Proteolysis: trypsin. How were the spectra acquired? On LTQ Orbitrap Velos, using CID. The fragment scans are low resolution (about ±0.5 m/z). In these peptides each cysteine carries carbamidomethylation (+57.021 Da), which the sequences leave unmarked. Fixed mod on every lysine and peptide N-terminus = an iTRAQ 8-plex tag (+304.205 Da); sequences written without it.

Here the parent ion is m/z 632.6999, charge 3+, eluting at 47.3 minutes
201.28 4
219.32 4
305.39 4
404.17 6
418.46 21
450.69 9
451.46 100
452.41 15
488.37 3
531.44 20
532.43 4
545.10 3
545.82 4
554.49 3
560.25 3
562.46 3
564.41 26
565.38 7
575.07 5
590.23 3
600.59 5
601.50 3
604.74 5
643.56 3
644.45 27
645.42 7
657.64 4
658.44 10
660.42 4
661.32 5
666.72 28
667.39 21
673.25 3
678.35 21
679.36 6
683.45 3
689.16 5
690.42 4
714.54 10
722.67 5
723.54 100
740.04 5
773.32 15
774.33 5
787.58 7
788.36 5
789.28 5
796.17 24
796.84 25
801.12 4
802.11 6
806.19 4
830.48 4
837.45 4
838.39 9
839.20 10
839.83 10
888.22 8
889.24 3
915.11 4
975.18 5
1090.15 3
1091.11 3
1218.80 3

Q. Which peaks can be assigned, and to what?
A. y1 = 451.46; y2 = 564.41; y3 = 678.35; y7++ = 562.46; y9++ = 683.45; y10++ = 740.04; b1 = 418.46; b2 = 531.44; b3 = 644.45; b4 = 773.32; b6++ = 488.37; b7++ = 545.82; b8 = 1218.80; b9++ = 666.72; b10++ = 723.54; y3-H2O = 660.42; b10-H2O++ = 714.54; y1 isotope = 452.41; b2 isotope = 532.43; y2 isotope = 565.38; b3 isotope = 645.42; y3 isotope = 679.36; b4 isotope = 774.33

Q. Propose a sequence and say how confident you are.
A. ILIEDSDQNLK
Est. probability: 0.99

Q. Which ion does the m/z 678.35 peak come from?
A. Ion: y3. m/z: 678.35. Corresponds to the last 3 residues (NLK), charge 1+.